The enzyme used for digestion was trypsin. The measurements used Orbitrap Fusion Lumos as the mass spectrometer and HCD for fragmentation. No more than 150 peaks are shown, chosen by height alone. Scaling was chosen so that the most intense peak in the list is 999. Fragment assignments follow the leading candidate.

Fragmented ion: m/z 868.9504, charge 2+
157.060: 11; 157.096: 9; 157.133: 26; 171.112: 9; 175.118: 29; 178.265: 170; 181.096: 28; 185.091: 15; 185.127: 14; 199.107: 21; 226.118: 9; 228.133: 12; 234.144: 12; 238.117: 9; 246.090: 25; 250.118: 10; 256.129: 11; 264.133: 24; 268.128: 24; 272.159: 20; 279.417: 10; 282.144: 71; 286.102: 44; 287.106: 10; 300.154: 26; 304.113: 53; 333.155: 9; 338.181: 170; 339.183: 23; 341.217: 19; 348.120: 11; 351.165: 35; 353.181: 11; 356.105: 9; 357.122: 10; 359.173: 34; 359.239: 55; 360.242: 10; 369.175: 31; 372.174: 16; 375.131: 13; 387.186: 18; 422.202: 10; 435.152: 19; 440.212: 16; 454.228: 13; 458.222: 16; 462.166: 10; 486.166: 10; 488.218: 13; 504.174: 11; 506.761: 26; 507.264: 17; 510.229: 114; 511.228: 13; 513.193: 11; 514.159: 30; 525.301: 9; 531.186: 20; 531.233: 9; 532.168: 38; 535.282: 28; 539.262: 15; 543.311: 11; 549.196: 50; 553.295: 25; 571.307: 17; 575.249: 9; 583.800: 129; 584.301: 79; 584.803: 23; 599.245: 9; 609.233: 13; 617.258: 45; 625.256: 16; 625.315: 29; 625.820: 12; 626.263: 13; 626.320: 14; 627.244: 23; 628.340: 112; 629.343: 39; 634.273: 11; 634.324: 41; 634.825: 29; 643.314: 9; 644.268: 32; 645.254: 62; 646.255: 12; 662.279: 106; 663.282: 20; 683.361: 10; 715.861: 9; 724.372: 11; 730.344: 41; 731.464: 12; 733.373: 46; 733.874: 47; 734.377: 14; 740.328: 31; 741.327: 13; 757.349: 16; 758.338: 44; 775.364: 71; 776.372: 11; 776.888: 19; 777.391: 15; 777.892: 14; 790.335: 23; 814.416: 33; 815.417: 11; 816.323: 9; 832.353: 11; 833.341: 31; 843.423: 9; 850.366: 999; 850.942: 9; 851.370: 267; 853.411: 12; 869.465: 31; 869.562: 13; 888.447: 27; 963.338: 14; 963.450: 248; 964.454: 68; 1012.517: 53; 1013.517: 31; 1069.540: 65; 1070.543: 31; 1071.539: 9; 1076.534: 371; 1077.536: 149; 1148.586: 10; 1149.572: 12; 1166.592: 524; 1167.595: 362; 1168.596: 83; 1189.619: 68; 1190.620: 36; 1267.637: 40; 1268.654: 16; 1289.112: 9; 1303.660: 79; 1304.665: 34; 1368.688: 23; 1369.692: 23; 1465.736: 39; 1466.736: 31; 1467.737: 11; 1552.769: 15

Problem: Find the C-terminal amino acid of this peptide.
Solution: Arginine (R).

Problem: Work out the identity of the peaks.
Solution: 1166.592 -> y11, 1167.595 -> y11 isotope, 583.800 -> y11 2+, 628.340 -> y6, 1168.596 -> y11 2nd isotope, 584.301 -> y11 2+ isotope, 282.144 -> int(PTT-H2O), 1069.540 -> y10, 359.239 -> y3, 1012.517 -> y9, 733.874 -> y14 2+ isotope, 733.373 -> y14 2+, 634.324 -> y12 2+, 1267.637 -> y12, 1465.736 -> y14, 629.343 -> y6 isotope, 814.416 -> y7, 1466.736 -> y14 isotope, 1013.517 -> y9 isotope, 1070.543 -> y10 isotope, 634.825 -> y12 2+ isotope, 625.315 -> y12-H2O 2+, 175.118 -> y1, 300.154 -> int(PTT), 157.133 -> a2, 506.761 -> y9 2+, 553.295 -> b6-H2O, 584.803 -> y11 2+ 2nd isotope, 1368.688 -> y13, 1369.692 -> y13 isotope, 272.159 -> b3, 776.888 -> y15 2+, 387.186 -> int(SPTT), 571.307 -> b6, 507.264 -> y9 2+ isotope, 777.391 -> y15 2+ isotope, 539.262 -> int(PGPTW), 1552.769 -> y15, 734.377 -> y14 2+ 2nd isotope, 777.892 -> y15 2+ 2nd isotope, 185.127 -> b2, 626.320 -> y12-H2O 2+ 2nd isotope, 454.228 -> int(PTTPG), 625.820 -> y12-H2O 2+ isotope, 1149.572 -> y11-NH3, 256.129 -> int(TPG), 1467.737 -> y14 2nd isotope, 353.181 -> int(TPGP), 543.311 -> a6, 815.417 -> y7 isotope, 724.372 -> y14-H2O 2+, 1148.586 -> y11-H2O, 360.242 -> y3 isotope, 1071.539 -> y10 2nd isotope, 238.117 -> int(TPG-H2O)

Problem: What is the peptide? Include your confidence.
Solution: AISPTTPGPTWPGDALR
Certainty: secure
Other candidates: nothing close

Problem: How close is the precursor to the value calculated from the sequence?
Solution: From the calculated m/z, 868.9519, an error of -1.8 ppm follows.

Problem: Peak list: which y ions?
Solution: y1, y3, y6, y7, y9, y10, y11, y12, y13, y14 and y15.